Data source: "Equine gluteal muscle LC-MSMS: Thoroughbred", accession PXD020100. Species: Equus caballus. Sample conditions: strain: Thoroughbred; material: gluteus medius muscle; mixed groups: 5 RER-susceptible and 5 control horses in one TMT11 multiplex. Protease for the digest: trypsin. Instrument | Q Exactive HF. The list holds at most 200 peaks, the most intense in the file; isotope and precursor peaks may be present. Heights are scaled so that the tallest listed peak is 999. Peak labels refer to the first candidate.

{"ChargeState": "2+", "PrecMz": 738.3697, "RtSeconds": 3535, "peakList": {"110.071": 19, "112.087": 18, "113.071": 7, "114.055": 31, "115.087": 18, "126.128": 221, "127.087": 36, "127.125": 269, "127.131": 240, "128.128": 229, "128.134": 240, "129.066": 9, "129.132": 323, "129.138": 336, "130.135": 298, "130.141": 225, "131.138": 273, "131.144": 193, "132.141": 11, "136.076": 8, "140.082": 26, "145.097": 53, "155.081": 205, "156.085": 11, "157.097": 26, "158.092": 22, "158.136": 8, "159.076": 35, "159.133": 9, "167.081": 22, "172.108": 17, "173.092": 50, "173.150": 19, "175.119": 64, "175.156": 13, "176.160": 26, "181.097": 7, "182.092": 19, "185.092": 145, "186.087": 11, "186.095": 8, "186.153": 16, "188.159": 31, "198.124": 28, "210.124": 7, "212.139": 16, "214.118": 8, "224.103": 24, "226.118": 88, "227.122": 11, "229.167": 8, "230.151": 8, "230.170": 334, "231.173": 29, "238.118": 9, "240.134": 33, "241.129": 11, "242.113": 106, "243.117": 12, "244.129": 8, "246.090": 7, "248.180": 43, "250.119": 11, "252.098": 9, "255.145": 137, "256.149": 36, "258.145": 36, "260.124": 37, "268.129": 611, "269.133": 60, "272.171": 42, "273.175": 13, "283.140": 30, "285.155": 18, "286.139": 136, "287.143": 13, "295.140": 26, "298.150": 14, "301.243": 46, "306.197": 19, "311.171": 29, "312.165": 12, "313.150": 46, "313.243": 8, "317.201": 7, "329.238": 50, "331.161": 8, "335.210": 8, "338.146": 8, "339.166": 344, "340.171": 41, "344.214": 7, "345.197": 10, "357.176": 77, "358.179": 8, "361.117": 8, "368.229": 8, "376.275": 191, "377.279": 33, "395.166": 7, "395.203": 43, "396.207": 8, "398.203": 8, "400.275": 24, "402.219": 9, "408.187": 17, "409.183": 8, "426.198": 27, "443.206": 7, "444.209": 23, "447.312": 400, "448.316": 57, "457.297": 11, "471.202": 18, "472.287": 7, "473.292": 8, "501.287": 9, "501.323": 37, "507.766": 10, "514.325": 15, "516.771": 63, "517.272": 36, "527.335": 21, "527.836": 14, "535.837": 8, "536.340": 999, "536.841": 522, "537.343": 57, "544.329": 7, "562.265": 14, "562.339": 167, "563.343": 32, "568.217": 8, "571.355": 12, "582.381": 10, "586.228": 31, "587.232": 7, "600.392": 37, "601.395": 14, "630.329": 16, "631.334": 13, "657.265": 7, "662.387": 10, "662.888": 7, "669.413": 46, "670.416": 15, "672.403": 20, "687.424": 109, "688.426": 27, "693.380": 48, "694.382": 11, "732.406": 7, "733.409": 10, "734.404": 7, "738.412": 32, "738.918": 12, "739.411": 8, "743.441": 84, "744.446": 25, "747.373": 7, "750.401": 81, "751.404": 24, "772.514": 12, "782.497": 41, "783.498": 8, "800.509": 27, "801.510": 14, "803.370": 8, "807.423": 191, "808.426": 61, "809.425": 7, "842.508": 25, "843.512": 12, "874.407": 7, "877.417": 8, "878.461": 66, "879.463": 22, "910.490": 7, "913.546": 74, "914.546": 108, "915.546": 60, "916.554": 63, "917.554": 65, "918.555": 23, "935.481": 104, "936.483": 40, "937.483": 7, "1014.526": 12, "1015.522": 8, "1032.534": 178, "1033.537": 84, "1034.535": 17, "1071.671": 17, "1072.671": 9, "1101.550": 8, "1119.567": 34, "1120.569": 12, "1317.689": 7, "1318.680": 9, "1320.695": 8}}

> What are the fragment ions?
m/z 376.275: y1
m/z 447.312: y2
m/z 562.339: y3
m/z 693.380: y4
m/z 750.401: y5
m/z 807.423: y6
m/z 878.461: y7
m/z 935.481: y8
m/z 1032.534: y9
m/z 516.771: y9^2+
m/z 1119.567: y10
m/z 114.055: b1
m/z 185.092: b2
m/z 286.139: b3
m/z 357.176: b4
m/z 444.209: b5
m/z 544.329: y3-H2O
m/z 1014.526: y9-H2O
m/z 507.766: y9-H2O^2+
m/z 1101.550: y10-H2O
m/z 167.081: b2-H2O
m/z 268.129: b3-H2O
m/z 339.166: b4-H2O
m/z 426.198: b5-H2O
m/z 157.097: a2
m/z 258.145: a3
m/z 127.087: PG-CO internal
m/z 129.066: GA internal
m/z 145.097: AT-CO internal
m/z 155.081: PG internal
m/z 159.076: AS internal
m/z 173.092: AT internal
m/z 186.087: GAG internal
m/z 224.103: SPG-H2O internal
m/z 226.118: PGA internal
m/z 242.113: SPG internal
m/z 244.129: ATA internal
m/z 246.090: GGM internal
m/z 260.124: TAS internal
m/z 283.140: PGAG internal
m/z 313.150: ASPG internal
m/z 331.161: ATAS internal
m/z 361.117: GGMD internal
m/z 471.202: PGAGGM internal
m/z 230.170: intact tag
m/z 126.128: reporter ion
m/z 127.125: reporter ion
m/z 127.131: reporter ion
m/z 128.128: reporter ion
m/z 128.134: reporter ion
m/z 129.132: reporter ion
m/z 129.138: reporter ion
m/z 130.135: reporter ion
m/z 130.141: reporter ion
m/z 131.138: reporter ion
m/z 131.144: reporter ion
m/z 132.141: reporter ion isotope
m/z 156.085: PG internal isotope
m/z 186.095: b2 isotope
m/z 227.122: PGA internal isotope
m/z 231.173: intact tag isotope
m/z 243.117: SPG internal isotope
m/z 269.133: b3-H2O isotope
m/z 287.143: b3 isotope
m/z 340.171: b4-H2O isotope
m/z 358.179: b4 isotope
m/z 377.279: y1 isotope
m/z 448.316: y2 isotope
m/z 517.272: y9^2+ isotope
m/z 563.343: y3 isotope
m/z 694.382: y4 isotope
m/z 751.404: y5 isotope
m/z 808.426: y6 isotope
m/z 809.425: y6 2nd isotope
m/z 879.463: y7 isotope
m/z 936.483: y8 isotope
m/z 937.483: y8 2nd isotope
m/z 1015.522: y9-H2O isotope
m/z 1033.537: y9 isotope
m/z 1034.535: y9 2nd isotope
m/z 1120.569: y10 isotope

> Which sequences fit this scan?
(+42.01)-AATASPGAGGMDAK(+229.16)
Estimated confidence: 99%

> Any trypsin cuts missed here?
None were missed.

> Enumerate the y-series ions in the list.
y1, y2, y3, y4, y5, y6, y7, y8, y9 and y10.

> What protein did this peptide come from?
Mitochondrial 2-oxoglutarate/malate carrier protein (SLC25A11, A0A9L0RV89), residues 2 to 15.